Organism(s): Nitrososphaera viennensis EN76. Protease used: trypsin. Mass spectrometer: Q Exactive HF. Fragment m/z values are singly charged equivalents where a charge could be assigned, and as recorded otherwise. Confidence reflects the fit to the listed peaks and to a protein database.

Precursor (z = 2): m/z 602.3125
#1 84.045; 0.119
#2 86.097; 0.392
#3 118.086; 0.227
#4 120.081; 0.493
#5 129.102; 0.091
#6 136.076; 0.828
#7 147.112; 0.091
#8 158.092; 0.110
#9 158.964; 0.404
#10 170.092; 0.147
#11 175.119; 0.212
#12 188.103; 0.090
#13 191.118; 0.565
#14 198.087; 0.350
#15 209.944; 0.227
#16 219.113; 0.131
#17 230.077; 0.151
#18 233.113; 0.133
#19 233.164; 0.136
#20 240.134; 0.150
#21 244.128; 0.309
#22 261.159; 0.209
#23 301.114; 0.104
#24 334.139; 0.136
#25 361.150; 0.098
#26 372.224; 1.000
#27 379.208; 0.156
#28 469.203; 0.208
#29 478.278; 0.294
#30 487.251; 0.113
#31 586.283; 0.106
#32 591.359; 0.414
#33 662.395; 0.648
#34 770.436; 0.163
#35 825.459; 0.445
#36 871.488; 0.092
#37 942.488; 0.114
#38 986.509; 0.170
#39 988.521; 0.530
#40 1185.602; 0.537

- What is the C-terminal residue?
  Arginine (R)

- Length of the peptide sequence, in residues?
  Number of residues: 10.

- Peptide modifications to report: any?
  None to report.

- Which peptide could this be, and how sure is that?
  QSYYAIVFGR
How sure: confident, 99%

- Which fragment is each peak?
  175.119 y(1) +R; 379.208 y(3) +FG; 478.278 y(4) +V; 591.359 y(5) +I; 662.395 y(6) +A; 825.459 y(7) +Y; 988.521 y(8) +Y; 158.092 y(1)-NH3; 198.087 b(2)-H2O; 361.150 b(3)-H2O; 188.103 a(2); 84.045 imm(Q-NH3); 86.097 imm(L/I); 120.081 imm(F); 136.076 imm(Y)

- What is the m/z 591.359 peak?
  Peak at m/z 591.359, assigned y(5): the last 5 residues (IVFGR), charge 1+.

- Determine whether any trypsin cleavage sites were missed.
  Missed cleavages: none.